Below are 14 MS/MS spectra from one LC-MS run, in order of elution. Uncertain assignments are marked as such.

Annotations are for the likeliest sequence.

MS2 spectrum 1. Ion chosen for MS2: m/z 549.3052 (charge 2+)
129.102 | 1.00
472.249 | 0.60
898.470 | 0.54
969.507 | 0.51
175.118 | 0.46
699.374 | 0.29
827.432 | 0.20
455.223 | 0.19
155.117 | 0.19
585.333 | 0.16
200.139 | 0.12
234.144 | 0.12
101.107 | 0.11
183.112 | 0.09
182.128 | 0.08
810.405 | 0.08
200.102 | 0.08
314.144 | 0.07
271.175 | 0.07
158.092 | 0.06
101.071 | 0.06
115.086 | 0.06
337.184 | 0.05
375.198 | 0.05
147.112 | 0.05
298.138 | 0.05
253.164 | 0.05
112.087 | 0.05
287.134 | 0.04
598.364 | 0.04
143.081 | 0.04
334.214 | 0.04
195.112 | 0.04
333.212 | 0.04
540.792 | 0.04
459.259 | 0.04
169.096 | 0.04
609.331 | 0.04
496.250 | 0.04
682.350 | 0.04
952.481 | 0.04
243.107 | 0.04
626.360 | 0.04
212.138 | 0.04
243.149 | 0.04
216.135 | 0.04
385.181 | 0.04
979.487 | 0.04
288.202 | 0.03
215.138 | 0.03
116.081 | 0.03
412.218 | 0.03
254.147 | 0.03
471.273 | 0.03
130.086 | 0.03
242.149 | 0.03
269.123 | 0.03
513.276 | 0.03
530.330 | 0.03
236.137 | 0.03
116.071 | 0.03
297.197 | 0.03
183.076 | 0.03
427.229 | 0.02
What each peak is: imm. Q 101.071, a1 101.107, imm. R-NH3 112.087, int. AA-CO 115.086, int. AA 143.081, y1-NH3 158.092, int. PA 169.096, y1 175.118, b2-H2O 182.128, b2-NH3 183.112, int. AQ 200.102, b2 200.139, int. QN 243.107, b3-H2O 253.164, b3-NH3 254.147, b3 271.175, y2-NH3 287.134, int. PAE 298.138, int. AQN 314.144, y3 375.198, int. AAQN 385.181, int. AQNI 427.229, y4-NH3 455.223, y4 472.249, b5-NH3 496.250, b5 513.276, prec-NH3^2 540.792, y5 585.333, a6 598.364, b6-NH3 609.331, b6 626.360, y6-NH3 682.350, y6 699.374, y7-NH3 810.405, y7 827.432, y8 898.470, y9-NH3 952.481, y9 969.507
Candidate sequences: {"KAAQNIPAER": "99%"}

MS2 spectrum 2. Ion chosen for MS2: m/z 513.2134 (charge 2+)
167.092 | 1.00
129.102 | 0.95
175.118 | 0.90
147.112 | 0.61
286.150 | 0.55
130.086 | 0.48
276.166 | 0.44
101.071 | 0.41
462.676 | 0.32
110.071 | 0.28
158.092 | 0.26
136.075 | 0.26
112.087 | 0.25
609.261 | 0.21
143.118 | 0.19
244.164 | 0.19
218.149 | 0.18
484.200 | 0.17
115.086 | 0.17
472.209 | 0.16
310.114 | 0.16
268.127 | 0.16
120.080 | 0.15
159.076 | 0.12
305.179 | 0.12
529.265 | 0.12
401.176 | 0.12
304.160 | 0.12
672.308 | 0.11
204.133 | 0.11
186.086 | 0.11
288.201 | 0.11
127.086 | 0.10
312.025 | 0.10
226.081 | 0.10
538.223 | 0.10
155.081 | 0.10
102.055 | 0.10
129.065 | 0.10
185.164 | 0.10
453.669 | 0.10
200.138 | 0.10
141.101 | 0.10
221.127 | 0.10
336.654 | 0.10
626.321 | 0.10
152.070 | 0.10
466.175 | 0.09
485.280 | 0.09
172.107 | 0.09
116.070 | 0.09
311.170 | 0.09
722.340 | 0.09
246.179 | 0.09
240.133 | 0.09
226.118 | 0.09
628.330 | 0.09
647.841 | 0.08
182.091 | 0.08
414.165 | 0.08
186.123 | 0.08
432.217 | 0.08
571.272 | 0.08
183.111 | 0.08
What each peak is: no ion series assigned
Candidate sequences: no confident match

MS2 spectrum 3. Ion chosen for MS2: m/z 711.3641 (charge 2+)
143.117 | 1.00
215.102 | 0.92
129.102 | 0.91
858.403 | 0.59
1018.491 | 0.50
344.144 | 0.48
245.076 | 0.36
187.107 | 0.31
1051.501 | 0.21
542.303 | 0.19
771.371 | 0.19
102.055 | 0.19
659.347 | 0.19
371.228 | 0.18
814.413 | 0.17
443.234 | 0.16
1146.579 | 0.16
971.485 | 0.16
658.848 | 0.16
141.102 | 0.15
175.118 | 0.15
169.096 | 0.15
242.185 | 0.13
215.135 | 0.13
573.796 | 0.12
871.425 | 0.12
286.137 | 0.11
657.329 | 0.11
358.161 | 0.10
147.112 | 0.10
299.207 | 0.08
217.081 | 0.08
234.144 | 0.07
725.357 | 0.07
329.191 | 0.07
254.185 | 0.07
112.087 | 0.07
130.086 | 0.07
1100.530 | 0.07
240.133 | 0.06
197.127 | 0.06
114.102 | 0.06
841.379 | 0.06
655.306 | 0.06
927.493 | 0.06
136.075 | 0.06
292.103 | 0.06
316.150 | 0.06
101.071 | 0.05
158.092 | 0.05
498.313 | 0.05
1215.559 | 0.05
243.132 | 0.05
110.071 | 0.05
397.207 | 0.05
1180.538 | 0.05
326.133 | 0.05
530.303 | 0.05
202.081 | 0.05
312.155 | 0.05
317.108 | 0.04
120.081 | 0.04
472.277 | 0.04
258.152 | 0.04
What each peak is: imm. E 102.055, y1-H2O 129.102, y1-NH3 130.086, imm. Y 136.075, y1 147.112, y2 234.144, b2 242.185, b3 371.228, y3 397.207, y9 1051.501, y10 1180.538
Candidate sequences: {"LKEPENSNIYSK": "65%", "another sequence or form": "35%"}

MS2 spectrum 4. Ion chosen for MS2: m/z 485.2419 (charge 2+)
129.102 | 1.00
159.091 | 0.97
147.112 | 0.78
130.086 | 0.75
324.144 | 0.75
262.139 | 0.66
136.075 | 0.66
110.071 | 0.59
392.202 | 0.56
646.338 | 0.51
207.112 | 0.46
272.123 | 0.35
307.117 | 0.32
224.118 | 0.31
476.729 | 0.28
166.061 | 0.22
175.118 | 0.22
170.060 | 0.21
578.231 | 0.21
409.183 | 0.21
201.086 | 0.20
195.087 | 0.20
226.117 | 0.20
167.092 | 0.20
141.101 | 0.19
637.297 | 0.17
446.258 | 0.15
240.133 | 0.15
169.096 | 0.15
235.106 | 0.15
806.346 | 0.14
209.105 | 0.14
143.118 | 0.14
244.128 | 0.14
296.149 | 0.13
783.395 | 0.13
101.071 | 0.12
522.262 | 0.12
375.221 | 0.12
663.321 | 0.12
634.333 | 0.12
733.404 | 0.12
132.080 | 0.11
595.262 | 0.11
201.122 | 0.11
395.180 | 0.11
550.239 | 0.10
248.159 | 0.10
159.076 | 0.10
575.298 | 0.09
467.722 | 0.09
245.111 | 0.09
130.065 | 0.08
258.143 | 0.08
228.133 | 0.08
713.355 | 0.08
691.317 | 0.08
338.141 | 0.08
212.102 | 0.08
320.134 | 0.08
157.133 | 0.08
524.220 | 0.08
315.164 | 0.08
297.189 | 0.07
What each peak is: imm. H 110.071, y1-H2O 129.102, y1-NH3 130.086, y1 147.112, imm. W 159.091, int. AE 201.086, y2-H2O 244.128, y2-NH3 245.111, y2 262.139, int. AEA 272.123, a2 296.149, int. HAE-H2O 320.134, b2 324.144, int. HAE 338.141, y3 375.221, y7^2 392.202, b3 395.180, int. HAEA 409.183, y4 446.258, prec-NH3^2 476.729, b4 524.220, y5 575.298, b5 595.262, y6 646.338, y7 783.395
Candidate sequences: {"WHAEAIDK": "99%"}

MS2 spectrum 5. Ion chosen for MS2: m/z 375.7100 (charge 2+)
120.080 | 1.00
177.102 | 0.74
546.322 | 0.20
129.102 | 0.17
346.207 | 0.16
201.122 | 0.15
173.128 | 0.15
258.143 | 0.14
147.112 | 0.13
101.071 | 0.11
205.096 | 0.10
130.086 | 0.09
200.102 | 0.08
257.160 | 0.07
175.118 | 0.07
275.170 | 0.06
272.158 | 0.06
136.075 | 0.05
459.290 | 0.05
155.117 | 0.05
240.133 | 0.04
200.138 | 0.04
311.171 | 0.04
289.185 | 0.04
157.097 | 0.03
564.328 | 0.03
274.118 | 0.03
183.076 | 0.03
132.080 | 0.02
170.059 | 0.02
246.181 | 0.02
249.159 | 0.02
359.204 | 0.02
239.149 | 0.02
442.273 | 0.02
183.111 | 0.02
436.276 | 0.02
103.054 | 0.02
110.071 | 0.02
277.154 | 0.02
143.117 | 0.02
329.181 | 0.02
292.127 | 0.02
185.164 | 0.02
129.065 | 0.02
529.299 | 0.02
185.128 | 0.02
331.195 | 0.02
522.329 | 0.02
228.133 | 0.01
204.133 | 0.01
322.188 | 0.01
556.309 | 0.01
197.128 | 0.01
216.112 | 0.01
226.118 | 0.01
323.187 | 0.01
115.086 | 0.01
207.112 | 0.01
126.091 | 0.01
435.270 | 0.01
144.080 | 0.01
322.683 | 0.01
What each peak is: imm. Q 101.071, imm. F 120.080, y1-H2O 129.102, y1-NH3 130.086, y1 147.112, int. SL-CO 173.128, a2 177.102, int. SL-H2O 183.111, int. LA 185.128, int. AQ 200.102, int. SL 201.122, b2 205.096, y2-H2O 257.160, y2-NH3 258.143, int. SLA 272.158, b3-H2O 274.118, y2 275.170, b3 292.127, y3-NH3 329.181, y3 346.207, y4 459.290, y5-NH3 529.299, y5 546.322
Candidate sequences: {"GFSLAQK": "75%", "another sequence or form": "25%"}

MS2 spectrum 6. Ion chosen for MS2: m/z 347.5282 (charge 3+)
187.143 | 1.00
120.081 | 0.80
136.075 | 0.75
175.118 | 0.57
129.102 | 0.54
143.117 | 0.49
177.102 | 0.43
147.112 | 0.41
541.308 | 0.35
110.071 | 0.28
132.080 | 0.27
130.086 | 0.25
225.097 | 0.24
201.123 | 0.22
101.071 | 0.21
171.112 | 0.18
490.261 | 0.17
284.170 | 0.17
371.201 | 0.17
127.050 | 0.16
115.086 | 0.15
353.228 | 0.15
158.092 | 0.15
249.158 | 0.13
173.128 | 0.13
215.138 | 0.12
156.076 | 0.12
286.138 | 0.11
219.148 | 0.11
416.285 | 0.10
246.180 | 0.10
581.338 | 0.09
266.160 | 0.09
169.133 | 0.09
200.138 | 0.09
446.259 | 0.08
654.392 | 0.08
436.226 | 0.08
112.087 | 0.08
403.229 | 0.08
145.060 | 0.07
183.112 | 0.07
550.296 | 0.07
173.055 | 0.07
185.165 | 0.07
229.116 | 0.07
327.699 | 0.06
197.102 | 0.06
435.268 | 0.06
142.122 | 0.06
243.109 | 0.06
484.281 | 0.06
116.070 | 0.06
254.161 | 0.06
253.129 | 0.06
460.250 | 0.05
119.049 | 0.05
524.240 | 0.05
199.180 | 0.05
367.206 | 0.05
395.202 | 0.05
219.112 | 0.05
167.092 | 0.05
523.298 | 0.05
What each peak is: imm. H 110.071, y1-H2O 129.102, y1-NH3 130.086, y1 147.112, a2 187.143, b2 215.138, int. IGD 286.138, y6^2 327.699, int. AVSH 395.202, y4 484.281, y6 654.392
Candidate sequences: {"TIGDAVSHLK": "45%", "another sequence or form": "55%"}

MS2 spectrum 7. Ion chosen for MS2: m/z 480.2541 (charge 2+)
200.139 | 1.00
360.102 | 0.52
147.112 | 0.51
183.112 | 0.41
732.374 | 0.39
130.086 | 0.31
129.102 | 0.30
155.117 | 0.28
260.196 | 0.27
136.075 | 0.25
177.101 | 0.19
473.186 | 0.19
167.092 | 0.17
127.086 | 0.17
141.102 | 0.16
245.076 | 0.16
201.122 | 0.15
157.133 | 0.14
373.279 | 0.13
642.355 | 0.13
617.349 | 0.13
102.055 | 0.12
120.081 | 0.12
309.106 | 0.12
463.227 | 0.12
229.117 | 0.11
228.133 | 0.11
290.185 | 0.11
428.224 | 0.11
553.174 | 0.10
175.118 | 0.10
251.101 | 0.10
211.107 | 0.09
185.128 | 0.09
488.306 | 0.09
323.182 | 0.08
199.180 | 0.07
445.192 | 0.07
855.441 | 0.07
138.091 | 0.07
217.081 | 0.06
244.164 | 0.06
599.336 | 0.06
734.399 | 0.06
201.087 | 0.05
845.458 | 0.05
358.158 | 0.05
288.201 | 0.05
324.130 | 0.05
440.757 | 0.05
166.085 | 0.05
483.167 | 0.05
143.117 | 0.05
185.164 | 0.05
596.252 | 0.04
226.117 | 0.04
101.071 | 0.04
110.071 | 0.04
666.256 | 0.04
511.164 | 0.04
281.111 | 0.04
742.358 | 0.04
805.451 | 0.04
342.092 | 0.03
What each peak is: no ion series assigned
Candidate sequences: unknown

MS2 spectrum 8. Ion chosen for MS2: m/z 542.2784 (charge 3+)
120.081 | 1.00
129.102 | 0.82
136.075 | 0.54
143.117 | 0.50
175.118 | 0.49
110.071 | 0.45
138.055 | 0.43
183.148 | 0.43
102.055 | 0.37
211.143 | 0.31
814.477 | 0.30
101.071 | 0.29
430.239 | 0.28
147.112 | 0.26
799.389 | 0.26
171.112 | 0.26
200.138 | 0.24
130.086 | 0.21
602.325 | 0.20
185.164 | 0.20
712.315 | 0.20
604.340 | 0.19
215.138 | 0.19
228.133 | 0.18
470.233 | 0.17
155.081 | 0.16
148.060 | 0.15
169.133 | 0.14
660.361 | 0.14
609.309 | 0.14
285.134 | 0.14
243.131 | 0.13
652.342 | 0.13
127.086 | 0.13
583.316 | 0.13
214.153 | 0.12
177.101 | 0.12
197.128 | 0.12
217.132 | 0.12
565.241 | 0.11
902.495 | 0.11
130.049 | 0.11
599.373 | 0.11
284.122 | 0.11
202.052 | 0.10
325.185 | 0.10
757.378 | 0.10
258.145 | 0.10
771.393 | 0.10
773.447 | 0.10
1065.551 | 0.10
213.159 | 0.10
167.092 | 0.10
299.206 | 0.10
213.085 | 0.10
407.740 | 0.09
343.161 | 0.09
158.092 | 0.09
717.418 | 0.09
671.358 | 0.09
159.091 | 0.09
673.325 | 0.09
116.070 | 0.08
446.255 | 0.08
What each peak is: imm. E 102.055, imm. Y 136.075, b2-CH4SO 155.081, y1-NH3 158.092, y1 175.118, y3-NH3^2 200.138, b3-CH4SO 284.122, y5 660.361, y6 773.447, y7 902.495, y8 1065.551
Candidate sequences: {"AM[Oxidation]EIVYELDELKR": "75%", "another sequence or form": "25%"}

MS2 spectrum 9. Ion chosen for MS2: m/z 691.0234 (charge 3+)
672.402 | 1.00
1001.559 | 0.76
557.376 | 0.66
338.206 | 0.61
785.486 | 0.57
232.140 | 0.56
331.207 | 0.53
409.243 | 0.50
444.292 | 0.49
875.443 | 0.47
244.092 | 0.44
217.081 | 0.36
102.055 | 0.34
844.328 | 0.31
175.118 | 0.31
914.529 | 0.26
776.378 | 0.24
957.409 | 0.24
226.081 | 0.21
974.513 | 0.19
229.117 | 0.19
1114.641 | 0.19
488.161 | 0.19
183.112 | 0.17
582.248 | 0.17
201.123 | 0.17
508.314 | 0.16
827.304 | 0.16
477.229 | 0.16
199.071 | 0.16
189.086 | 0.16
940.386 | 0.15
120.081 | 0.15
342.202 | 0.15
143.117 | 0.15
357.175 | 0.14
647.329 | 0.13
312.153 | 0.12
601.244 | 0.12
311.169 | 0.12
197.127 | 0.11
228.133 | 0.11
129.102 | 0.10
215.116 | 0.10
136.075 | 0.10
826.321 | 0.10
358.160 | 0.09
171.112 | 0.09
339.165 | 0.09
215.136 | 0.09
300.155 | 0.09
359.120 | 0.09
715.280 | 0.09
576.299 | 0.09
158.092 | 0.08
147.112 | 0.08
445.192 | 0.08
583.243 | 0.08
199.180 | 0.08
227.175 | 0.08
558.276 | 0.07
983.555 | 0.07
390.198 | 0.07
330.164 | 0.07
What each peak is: a1 102.055, y1-NH3 158.092, y1 175.118, int. LS-H2O 183.112, int. SE-CO 189.086, int. SE-H2O 199.071, int. IL-CO 199.180, int. LS 201.123, y2-NH3 215.116, int. SE 217.081, b2-H2O 226.081, int. IL 227.175, int. NI 228.133, int. ID 229.117, y2 232.140, b2 244.092, int. LSE-H2O 312.153, int. LSE 330.164, y3 331.207, b3-H2O 339.165, int. IDL 342.202, b3 357.175, int. DEI 358.160, int. NED 359.120, y4 444.292, int. SEID 445.192, int. NEDE 488.161, y5 557.376, b5-H2O 582.248, y6 672.402, b6 715.280, y7 785.486, b7-H2O 826.321, b7-NH3 827.304, b7 844.328, y8 914.529, b8-NH3 940.386, b8 957.409, y9-H2O 983.555, y9 1001.559, y10 1114.641
Candidate sequences: {"ENINEDEILSEIDLLVGR": "99%"}

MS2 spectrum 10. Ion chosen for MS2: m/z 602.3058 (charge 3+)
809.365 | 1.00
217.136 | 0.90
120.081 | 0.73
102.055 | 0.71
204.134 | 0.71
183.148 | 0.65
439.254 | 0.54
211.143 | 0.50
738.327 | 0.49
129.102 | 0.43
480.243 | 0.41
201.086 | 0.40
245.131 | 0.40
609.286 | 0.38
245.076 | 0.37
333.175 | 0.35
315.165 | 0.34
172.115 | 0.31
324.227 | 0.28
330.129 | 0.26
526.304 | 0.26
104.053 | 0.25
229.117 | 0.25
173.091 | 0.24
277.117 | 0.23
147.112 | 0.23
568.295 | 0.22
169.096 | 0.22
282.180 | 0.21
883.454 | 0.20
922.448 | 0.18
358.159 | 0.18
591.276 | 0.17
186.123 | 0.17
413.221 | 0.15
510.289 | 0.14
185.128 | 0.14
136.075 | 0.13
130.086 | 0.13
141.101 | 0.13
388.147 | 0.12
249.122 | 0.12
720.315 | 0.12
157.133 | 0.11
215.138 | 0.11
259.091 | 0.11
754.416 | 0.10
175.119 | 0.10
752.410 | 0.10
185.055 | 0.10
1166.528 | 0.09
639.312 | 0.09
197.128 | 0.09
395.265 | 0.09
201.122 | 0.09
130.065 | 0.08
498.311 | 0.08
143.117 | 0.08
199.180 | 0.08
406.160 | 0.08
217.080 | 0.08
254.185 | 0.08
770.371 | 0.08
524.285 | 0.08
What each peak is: imm. E 102.055, imm. M 104.053, imm. F 120.081, y1-H2O 129.102, y1-NH3 130.086, int. AP-CO 141.101, y1 147.112, int. IA-CO 157.133, int. AP 169.096, int. AE-CO 173.091, int. PI-CO 183.148, int. IA 185.128, y2-H2O 186.123, int. AE 201.086, int. LD-CO 201.122, y2 204.134, int. PI 211.143, int. DE-CO 217.080, a2 217.136, int. LD 229.117, int. DE 245.076, b2 245.131, int. EF-CO 249.122, int. EE 259.091, int. EF 277.117, int. IAP 282.180, y3-H2O 315.165, int. PIL 324.227, int. AEE 330.129, y3 333.175, int. LDE 358.159, int. EEF-H2O 388.147, int. IAPI 395.265, int. EEF 406.160, b4 413.221, int. PILD 439.254, y4 480.243, a5 498.311, b5 526.304, int. PILDE 568.295, y5-H2O 591.276, y5 609.286, y6-H2O 720.315, y6 738.327, b7 754.416, y7 809.365, b8 883.454, y8 922.448
Candidate sequences: {"MIAPILDEIAEEFEGK": "99%"}

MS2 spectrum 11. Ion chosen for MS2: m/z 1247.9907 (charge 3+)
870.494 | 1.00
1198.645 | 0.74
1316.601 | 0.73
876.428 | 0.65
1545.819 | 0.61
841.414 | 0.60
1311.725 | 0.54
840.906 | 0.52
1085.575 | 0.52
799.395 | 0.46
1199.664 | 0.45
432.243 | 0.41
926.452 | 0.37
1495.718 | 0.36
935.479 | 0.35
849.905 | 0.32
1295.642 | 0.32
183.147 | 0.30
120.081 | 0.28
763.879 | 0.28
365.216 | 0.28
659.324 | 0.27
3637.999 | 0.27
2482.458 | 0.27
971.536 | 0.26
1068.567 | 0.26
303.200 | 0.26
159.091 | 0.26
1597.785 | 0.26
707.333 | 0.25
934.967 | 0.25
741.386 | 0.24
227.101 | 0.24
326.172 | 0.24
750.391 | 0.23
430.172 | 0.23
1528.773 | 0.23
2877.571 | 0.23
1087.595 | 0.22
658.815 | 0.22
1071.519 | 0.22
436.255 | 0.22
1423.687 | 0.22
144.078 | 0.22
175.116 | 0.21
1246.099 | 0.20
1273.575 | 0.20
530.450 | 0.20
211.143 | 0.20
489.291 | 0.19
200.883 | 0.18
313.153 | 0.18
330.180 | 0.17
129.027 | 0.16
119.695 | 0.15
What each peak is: imm. F 120.081, int. PL-CO 183.147, int. PL 211.143, int. PE 227.101, y3 303.200, y4 432.243, b14^2 658.815, b15^2 707.333, b16^2 763.879, b17^2 799.395, b18-H2O^2 840.906, b18-NH3^2 841.414, y8 870.494, b19-H2O^2 876.428, b20-NH3^2 926.452, b20^2 934.967, y9 971.536, y10 1085.575, y11 1198.645, y12 1311.725, b14 1316.601, y14 1545.819, b17 1597.785
Candidate sequences: {"TLGVGTHGTTYGGNPLATAVAGTVFSIINTPEVLEGVK": "90%"}

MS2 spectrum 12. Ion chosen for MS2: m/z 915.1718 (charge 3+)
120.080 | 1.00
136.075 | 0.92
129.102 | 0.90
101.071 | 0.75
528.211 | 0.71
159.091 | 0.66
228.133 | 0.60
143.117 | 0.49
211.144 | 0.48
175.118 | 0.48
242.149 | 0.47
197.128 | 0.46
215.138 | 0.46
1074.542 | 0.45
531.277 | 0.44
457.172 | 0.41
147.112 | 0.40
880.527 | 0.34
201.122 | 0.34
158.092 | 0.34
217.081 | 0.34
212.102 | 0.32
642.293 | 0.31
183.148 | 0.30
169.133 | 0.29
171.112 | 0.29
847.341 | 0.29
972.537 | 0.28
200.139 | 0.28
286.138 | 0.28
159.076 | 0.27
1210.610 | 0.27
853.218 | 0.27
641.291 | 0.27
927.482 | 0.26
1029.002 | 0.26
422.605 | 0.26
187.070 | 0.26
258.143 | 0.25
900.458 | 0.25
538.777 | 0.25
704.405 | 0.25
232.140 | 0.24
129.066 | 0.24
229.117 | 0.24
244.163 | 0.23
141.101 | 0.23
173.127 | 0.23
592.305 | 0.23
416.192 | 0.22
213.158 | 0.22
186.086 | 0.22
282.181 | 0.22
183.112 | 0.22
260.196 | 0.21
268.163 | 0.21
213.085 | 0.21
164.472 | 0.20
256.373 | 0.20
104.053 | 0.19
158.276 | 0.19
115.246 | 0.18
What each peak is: no ion series assigned
Candidate sequences: no peptide assigned

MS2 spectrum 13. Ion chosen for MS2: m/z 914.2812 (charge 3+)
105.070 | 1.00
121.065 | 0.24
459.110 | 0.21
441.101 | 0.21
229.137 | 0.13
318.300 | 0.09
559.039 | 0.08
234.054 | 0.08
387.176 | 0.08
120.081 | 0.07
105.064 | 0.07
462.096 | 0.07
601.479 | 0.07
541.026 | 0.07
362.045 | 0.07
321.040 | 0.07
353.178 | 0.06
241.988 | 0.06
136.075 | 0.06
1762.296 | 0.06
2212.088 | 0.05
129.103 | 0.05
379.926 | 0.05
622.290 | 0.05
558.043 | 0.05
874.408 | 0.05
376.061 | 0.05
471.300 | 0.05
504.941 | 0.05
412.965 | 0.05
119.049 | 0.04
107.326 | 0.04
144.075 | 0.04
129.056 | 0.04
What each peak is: no ion series assigned
Candidate sequences: unassigned

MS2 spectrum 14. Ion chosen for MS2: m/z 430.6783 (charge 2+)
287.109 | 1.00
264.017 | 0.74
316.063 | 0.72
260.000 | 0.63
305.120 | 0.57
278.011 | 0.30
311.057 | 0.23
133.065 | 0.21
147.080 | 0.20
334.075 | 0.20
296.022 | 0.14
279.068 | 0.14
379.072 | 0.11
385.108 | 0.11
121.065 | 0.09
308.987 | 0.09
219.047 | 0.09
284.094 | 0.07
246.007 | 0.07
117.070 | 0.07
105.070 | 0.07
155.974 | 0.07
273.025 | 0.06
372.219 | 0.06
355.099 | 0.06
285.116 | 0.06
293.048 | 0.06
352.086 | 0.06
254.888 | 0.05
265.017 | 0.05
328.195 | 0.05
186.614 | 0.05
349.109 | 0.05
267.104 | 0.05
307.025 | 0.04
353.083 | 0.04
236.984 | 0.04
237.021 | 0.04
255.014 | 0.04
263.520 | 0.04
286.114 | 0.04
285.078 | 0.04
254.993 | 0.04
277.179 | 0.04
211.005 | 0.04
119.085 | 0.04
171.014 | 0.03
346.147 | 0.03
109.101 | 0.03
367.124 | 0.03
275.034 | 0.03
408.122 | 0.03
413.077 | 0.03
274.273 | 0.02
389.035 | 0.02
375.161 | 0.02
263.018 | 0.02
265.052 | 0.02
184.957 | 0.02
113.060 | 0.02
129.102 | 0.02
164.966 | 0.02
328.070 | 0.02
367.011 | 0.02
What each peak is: no ion series assigned
Candidate sequences: none found

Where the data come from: The digest was prepared with trypsin. Precursors were fragmented using HCD; instrument: Q Exactive HF.